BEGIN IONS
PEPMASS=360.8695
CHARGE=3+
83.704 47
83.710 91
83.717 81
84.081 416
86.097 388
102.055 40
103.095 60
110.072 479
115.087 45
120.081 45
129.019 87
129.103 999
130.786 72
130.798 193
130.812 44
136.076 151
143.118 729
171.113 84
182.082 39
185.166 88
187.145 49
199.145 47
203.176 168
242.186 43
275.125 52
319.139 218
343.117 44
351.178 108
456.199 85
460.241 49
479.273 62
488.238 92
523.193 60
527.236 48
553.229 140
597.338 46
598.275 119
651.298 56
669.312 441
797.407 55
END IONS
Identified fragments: y1 = 182.08, y2 = 319.14, y3 = 456.20, y4 = 527.24, y5 = 598.28, y6 = 669.31, y7 = 797.41, b2 = 171.11, a2 = 143.12, internal-LK = 242.19, internal-HH = 275.13, internal-AAAH = 351.18, imm. K-NH3 = 84.08, imm. L/I = 86.10, imm. H = 110.07, imm. Y = 136.08
Candidate: AVLKAAAHHY
Match confidence: 0.99
Formula: C50H77N15O12 | Matched intensity: 56% | Cleavages seen: 8 of 9 | Species: Homo sapiens | Neutral mass: 1079.587 Da

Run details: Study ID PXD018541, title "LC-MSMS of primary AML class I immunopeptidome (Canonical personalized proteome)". Source species: Homo sapiens. Sample conditions: material: leukemic blasts; clinical group: acute myeloid leukemia; extract: MHC class I peptides. No protease was used to prepare these peptides. The peptides were measured on Q Exactive HF.